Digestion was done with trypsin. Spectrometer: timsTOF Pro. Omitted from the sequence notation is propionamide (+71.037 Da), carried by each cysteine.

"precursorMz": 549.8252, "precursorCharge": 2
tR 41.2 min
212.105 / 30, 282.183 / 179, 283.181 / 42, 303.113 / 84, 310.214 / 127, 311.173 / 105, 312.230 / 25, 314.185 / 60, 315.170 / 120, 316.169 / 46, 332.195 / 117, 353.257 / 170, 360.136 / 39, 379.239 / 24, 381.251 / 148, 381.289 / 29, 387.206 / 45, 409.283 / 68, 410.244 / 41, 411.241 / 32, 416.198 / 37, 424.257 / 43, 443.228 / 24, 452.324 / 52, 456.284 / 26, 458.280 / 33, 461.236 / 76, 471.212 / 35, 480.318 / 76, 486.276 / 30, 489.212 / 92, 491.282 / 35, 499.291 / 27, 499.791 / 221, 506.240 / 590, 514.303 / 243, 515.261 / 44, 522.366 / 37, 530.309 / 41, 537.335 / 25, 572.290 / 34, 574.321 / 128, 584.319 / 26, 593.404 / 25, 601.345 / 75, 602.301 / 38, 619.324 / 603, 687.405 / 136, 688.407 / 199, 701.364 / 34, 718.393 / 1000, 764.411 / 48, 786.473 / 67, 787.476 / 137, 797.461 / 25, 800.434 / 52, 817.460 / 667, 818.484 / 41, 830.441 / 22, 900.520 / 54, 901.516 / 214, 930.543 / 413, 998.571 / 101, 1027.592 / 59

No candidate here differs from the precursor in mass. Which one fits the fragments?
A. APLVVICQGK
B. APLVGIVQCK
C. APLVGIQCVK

A fits best.

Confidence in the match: 99%
Marked peaks:
- y3, 332.195
- y4, 506.240
- y5, 619.324
- y6, 718.393
- y7, 817.460
- y8, 930.543
- y9, 1027.592
- y9^2+, 514.303
- b3, 282.183
- b4, 381.251
- b5, 480.318
- b6, 593.404
- y3-18, 314.185
- y3-17, 315.170
- y4-17, 489.212
- y5-17, 602.301
- y6-17, 701.364
- y7-17, 800.434
- a4, 353.257
- a5, 452.324
- internal CQ, 303.113
- internal PLV, 310.214
- internal LVV, 312.230
- internal CQG, 360.136
- internal VIC, 387.206
- internal PLVV, 409.283
- internal ICQ, 416.198
- internal VVIC, 486.276
- internal VICQ, 515.261
- internal PLVVI, 522.366